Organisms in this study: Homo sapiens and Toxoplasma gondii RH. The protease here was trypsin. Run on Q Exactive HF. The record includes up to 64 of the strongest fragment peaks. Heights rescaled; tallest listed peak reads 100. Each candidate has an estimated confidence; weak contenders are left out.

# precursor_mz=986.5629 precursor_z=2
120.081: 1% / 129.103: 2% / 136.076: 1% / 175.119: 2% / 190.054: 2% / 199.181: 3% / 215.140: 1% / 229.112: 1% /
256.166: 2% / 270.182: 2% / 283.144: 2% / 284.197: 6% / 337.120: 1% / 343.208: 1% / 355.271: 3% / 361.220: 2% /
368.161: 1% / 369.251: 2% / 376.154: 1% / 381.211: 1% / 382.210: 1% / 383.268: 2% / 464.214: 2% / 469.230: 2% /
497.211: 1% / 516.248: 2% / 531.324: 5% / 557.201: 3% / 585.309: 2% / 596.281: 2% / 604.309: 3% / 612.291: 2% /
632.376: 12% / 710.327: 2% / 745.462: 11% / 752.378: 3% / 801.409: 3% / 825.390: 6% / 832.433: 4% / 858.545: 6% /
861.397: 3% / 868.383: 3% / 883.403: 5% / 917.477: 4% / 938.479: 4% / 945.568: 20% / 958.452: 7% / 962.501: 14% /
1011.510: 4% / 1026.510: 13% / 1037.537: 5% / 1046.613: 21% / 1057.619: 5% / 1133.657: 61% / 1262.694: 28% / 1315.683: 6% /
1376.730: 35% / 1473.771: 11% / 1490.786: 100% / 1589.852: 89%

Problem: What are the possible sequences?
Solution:
1. LIGVVNNESTSLLTGLSVR [high, 99%]

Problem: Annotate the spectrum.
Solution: 175.119 [y1], 199.181 [a2], 215.140 [internal LT], 256.166 [internal GVV], 270.182 [internal IGV], 284.197 [b3], 343.208 [y3-H2O], 355.271 [a4], 361.220 [y3], 369.251 [internal IGVV], 383.268 [b4], 531.324 [y5], 632.376 [y6], 745.462 [y7], 858.545 [y8], 945.568 [y9], 1046.613 [y10], 1133.657 [y11], 1262.694 [y12], 1376.730 [y13], 1473.771 [y14-NH3], 1490.786 [y14], 1589.852 [y15]

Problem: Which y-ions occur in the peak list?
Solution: y1, y3, y5, y6, y7, y8, y9, y10, y11, y12, y13, y14 and y15.

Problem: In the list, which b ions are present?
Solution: b3 and b4.

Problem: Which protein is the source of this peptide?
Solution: ABC transporter transmembrane region domain-containing protein (BN1205_039280, B6KPA6, Toxoplasma gondii), residues 587 to 605.